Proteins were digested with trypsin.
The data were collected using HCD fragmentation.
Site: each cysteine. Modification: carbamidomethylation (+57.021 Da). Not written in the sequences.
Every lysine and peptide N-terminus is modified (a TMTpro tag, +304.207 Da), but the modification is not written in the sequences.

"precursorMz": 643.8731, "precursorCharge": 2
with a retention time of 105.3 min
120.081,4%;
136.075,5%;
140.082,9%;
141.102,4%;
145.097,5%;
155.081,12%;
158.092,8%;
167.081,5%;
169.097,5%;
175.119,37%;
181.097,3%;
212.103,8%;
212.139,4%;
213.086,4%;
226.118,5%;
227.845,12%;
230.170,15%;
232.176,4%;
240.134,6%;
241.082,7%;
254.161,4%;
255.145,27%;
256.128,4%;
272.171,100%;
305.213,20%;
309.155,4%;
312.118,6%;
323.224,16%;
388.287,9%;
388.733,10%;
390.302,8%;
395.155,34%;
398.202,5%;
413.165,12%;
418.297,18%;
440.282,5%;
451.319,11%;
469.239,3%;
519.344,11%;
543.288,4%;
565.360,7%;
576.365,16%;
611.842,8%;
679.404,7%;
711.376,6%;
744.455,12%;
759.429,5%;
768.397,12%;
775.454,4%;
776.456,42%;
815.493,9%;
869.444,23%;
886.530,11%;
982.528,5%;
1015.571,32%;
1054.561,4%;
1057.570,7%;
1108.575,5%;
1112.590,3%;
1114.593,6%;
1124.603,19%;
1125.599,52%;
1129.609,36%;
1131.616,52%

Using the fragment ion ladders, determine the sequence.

For the precursor at m/z 643.8731 in charge state 2+, the neutral mass is 1285.732 Da.

y ions, from the C-terminus, starting at water plus a proton (19.018):
y1 175.119: +156.101 = R
y2 272.171: +97.052 = P
y? 543.288: +271.117 = a gap that could be D + R
y? 711.376: +168.088 = a gap that could be A + P
y? 768.397: +57.021 = G
y? 869.444: +101.047 = T
Mass difference, last y ion to MH+: 417.29 = L/I with the terminal +304.21

b series, N-terminal residue first, counted from a proton (1.007):
b1 418.297: +417.290 = L/I with the terminal +304.21
b2 519.344: +101.047 = T
b3 576.365: +57.021 = G
b5 744.455: +168.090 = a gap that could be A + P
b6 815.493: +71.038 = A
b7 886.530: +71.037 = A
b8 1015.571: +129.041 = E
Spacing between the final b ion and MH+ minus water: 253.16 = a gap that could be P + R

What the steps support is LTG(168.090 Da)AAEPR; they leave the rest open. Mass does not tell L from I, so L stands for either.

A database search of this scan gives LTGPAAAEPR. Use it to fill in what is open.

Gap 168.090 -> PA (168.090)
The peptide's calculated mass is 1285.731 Da.

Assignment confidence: high, 99%
Matched peaks: y1 (175.119), y2 (272.171), y5 (543.288), y7 (711.376), y8 (768.397), y9 (869.444), b1 (418.297), b2 (519.344), b3 (576.365), b5 (744.455), b6 (815.493), b7 (886.530), b8 (1015.571), y1-NH3 (158.092), y2-H2O (254.161), y2-NH3 (255.145), a1 (390.302), GPA internal (226.118), PAA internal (240.134), TGP internal (256.128), intact tag (305.213)